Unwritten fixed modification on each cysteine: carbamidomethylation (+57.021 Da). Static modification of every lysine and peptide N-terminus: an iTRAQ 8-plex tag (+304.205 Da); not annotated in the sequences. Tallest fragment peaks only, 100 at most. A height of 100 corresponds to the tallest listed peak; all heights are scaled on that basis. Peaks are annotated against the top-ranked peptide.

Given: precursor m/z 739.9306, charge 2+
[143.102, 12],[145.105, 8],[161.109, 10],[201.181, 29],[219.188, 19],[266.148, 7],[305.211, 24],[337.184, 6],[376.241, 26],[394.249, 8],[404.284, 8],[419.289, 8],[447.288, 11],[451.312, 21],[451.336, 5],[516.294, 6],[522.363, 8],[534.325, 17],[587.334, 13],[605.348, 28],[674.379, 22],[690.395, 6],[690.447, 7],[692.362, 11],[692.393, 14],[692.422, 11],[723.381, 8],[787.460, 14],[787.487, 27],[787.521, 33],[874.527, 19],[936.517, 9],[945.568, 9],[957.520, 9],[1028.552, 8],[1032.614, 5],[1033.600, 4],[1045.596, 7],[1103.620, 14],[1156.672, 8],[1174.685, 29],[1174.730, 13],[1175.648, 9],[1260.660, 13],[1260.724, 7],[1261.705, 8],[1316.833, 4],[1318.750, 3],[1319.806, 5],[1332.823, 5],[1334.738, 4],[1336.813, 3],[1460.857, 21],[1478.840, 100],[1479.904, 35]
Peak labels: y1 = 451.312, y2 = 522.363, y4 = 690.447, y5 = 787.487, y5++ = 394.249, y6 = 874.527, y7 = 945.568, y8 = 1032.614, y9 = 1103.620, b2 = 447.288, b3 = 534.325, b4 = 605.348, b5 = 692.393, b8 = 957.520, b9 = 1028.552, b4-H2O = 587.334, b5-H2O = 674.379, a2 = 419.289, int(PPA) = 266.148, int(PPAA) = 337.184, cleaved tag = 305.211
Plausible peptides:
1) AASASPPAAK 99%
Formula: C51[13C]14H111N17[15N]2O19
Mass error: -16.7 ppm
Explained intensity: 37%
Bonds covered: 8 of 9
Order taken from the database: P7-A8

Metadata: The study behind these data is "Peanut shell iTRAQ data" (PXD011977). The biological material was derived from Arachis hypogaea. The enzyme used for digestion was trypsin. Recorded on TripleTOF 5600.